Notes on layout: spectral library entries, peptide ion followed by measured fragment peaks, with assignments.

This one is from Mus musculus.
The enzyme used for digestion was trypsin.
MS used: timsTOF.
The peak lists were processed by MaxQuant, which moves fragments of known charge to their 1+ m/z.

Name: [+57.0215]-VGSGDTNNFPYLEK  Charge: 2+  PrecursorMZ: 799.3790
- 110.072 | 115,
- 112.051 | 109,
- 120.081 | 190 immonium F,
- 129.102 | 999 a1,
- 130.086 | 84 y1-NH3,
- 133.043 | 47,
- 136.062 | 75,
- 136.076 | 134 immonium Y,
- 141.102 | 51,
- 143.118 | 79,
- 147.113 | 130 y1,
- 152.057 | 101,
- 155.081 | 39,
- 169.097 | 71,
- 173.129 | 39,
- 175.119 | 60,
- 177.102 | 38,
- 186.124 | 150 a2,
- 199.071 | 42,
- 199.108 | 97,
- 201.124 | 48,
- 212.103 | 36,
- 214.119 | 182 b2,
- 216.098 | 126,
- 221.129 | 401,
- 226.119 | 41,
- 227.103 | 136,
- 228.134 | 46,
- 248.161 | 57,
- 249.123 | 352,
- 258.145 | 66 y2-H2O,
- 261.124 | 49,
- 276.155 | 91 y2,
- 298.141 | 44,
- 301.151 | 42 b3,
- 320.161 | 106,
- 345.140 | 112,
- 356.146 | 119,
- 374.207 | 36 internal-PYL,
- 389.240 | 63 y3,
- 469.232 | 62,
- 503.249 | 52 internal-PYLE,
- 649.357 | 366 y5,
- 701.423 | 47,
- 702.424 | 173,
- 796.426 | 53 y6,
- 815.510 | 121,
- 889.395 | 48,
- 924.487 | 35,
- 944.556 | 160,
- 949.414 | 40,
- 1024.531 | 44,
- 1073.594 | 119,
- 1125.558 | 41 y9,
- 1132.494 | 67,
- 1138.555 | 146,
- 1170.646 | 421,
- 1171.647 | 665,
- 1230.595 | 63,
- 1239.608 | 41,
- 1242.685 | 203,
- 1302.635 | 53,
- 1384.639 | 82 y12,
- 1441.659 | 136 y13
Est. probability: 85%

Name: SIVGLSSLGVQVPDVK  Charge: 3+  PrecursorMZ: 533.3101
- 110.072 | 78,
- 113.071 | 36,
- 119.049 | 42,
- 120.081 | 267,
- 128.107 | 43,
- 129.102 | 229 y1-H2O,
- 130.065 | 36,
- 130.086 | 55 y1-NH3,
- 132.102 | 70,
- 133.043 | 40,
- 136.076 | 999,
- 143.118 | 107 internal-GL-CO,
- 147.113 | 125 y1,
- 157.097 | 78 internal-VG,
- 159.092 | 81,
- 171.113 | 53 internal-GL,
- 173.128 | 894 a2,
- 175.119 | 70,
- 182.081 | 43,
- 183.113 | 64 b2-H2O,
- 187.144 | 60,
- 197.129 | 36 internal-VP,
- 199.108 | 27,
- 200.140 | 41 internal-VQ-CO,
- 201.123 | 644 b2,
- 207.113 | 72,
- 213.087 | 163 internal-PD,
- 215.139 | 47,
- 228.134 | 82 internal-VQ,
- 229.118 | 155,
- 229.633 | 32 y4²⁺,
- 234.124 | 32,
- 235.106 | 57,
- 242.149 | 32,
- 246.181 | 320 y2,
- 253.118 | 221,
- 258.144 | 52 internal-GLS,
- 270.144 | 35,
- 270.181 | 36 internal-IVG,
- 274.122 | 38,
- 285.155 | 87 internal-GVQ,
- 289.096 | 171,
- 312.156 | 114 internal-VPD,
- 327.165 | 31,
- 334.191 | 34 y6-H2O²⁺,
- 339.202 | 79 b4-H2O,
- 342.202 | 58,
- 357.213 | 46 b4,
- 361.209 | 37 y3,
- 402.180 | 148,
- 440.250 | 39 y4-H2O,
- 458.261 | 648 y4,
- 473.215 | 59,
- 515.266 | 33,
- 539.318 | 36 b6-H2O,
- 557.328 | 197 b6,
- 630.292 | 74,
- 667.376 | 41 y6-H2O,
- 668.366 | 117 y6-NH3,
- 685.386 | 160 y6,
- 701.332 | 32,
- 743.375 | 51,
- 784.456 | 45 y7,
- 841.477 | 240 y8
Est. probability: 99%

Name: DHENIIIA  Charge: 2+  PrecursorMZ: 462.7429
- 69.071 | 22,
- 70.066 | 170,
- 72.082 | 175,
- 74.061 | 27,
- 84.045 | 37 immonium E-H2O,
- 84.081 | 55,
- 86.097 | 999 immonium L/I,
- 88.040 | 11 a1,
- 90.055 | 22 y1,
- 101.071 | 26,
- 102.055 | 14 immonium E,
- 104.053 | 13,
- 110.072 | 37 immonium H,
- 111.044 | 17,
- 112.051 | 53,
- 120.081 | 114,
- 129.102 | 140,
- 130.086 | 21,
- 133.043 | 20,
- 136.062 | 10,
- 136.076 | 36,
- 141.102 | 17,
- 143.118 | 24,
- 147.113 | 38,
- 156.077 | 59,
- 156.102 | 15,
- 157.134 | 20,
- 159.113 | 28,
- 185.129 | 15 y2-H2O,
- 187.108 | 25,
- 197.128 | 17,
- 201.123 | 246,
- 203.139 | 75 y2,
- 229.119 | 30,
- 242.150 | 21,
- 253.093 | 28 b2,
- 255.145 | 80,
- 286.141 | 25,
- 292.134 | 15,
- 313.187 | 14,
- 338.184 | 14,
- 358.181 | 14,
- 359.028 | 67,
- 382.138 | 21 b3,
- 429.089 | 12,
- 496.178 | 93 b4,
- 564.267 | 17,
- 581.268 | 39 a5,
- 609.263 | 163 b5,
- 618.303 | 32,
- 663.338 | 21,
- 695.382 | 21,
- 715.356 | 10,
- 722.346 | 33 b6
Est. probability: 98%